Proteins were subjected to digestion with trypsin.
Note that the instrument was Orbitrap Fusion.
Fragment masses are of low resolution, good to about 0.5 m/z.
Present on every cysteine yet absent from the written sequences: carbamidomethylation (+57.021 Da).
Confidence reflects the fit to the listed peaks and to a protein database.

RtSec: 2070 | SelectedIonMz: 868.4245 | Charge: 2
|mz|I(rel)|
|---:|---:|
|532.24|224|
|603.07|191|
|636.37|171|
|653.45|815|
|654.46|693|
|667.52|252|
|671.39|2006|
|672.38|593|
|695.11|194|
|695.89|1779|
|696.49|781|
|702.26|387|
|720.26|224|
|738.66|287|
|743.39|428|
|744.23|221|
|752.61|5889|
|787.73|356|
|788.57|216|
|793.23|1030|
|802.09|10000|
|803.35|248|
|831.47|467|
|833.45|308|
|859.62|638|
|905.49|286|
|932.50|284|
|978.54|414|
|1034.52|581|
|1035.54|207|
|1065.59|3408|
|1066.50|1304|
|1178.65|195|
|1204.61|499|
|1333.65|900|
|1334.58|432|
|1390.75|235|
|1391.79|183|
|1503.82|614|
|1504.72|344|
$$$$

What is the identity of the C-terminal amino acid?
That is aspartate (D).

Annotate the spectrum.
532.24 = y5, 653.45 = b6-H2O, 671.39 = b6, 672.38 = b6 iso1, 702.26 = y7, 831.47 = y8, 859.62 = precursor-H2O++, 905.49 = b8, 978.54 = y9, 1034.52 = b9, 1035.54 = b9 iso1, 1065.59 = y10, 1066.50 = y10 iso1, 1178.65 = y11, 1204.61 = b11, 1333.65 = b12, 1334.58 = b12 iso1, 1390.75 = b13, 1391.79 = b13 iso1

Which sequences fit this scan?
TLTQNISM(ox)EGLEGLVD
How sure: 99%